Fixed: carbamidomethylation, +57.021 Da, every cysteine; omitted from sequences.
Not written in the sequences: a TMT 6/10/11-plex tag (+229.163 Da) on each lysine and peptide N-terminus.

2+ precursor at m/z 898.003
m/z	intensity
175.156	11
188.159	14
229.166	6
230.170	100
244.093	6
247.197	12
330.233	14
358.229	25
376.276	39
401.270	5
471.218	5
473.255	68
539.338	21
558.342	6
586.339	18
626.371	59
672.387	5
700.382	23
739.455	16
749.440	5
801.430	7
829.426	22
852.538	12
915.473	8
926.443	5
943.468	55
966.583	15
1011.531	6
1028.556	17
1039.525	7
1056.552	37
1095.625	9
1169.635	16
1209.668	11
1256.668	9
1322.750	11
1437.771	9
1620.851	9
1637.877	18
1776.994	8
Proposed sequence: QDLNENLISYK [confident]
Modifications: only the fixed ones
Bonds covered: 10 of 10
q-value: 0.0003
Protein match: FRAS1-related extracellular matrix protein 2 (Frem2, Q6NVD0)
Residues: 1584-1594
Taxon: Mus musculus
Observed mass: 1793.991 Da
Assigned peaks: 230.17 (tag ion), 244.09 (internal NE), 330.23 (a1+), 358.23 (b1+), 376.28 (y1+), 471.22 (internal LNEN), 473.26 (b2+), 539.34 (y2+), 558.34 (a3+), 586.34 (b3+), 626.37 (y3+), 672.39 (a4+), 700.38 (b4+), 739.46 (y4+), 801.43 (a5+), 829.43 (b5+), 852.54 (y5+), 915.47 (a6+), 926.44 (b6-NH3+), 943.47 (b6+), 966.58 (y6+), 1028.56 (a7+), 1039.53 (b7-NH3+), 1056.55 (b7+), 1095.63 (y7+), 1169.64 (b8+), 1209.67 (y8+), 1256.67 (b9+), 1322.75 (y9+), 1437.77 (y10+)

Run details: Biological source: Mus musculus. The sample: strain: C57BL/6J; genotype: wild type. Protease: trypsin. Mass spectrometer: Orbitrap Fusion Lumos.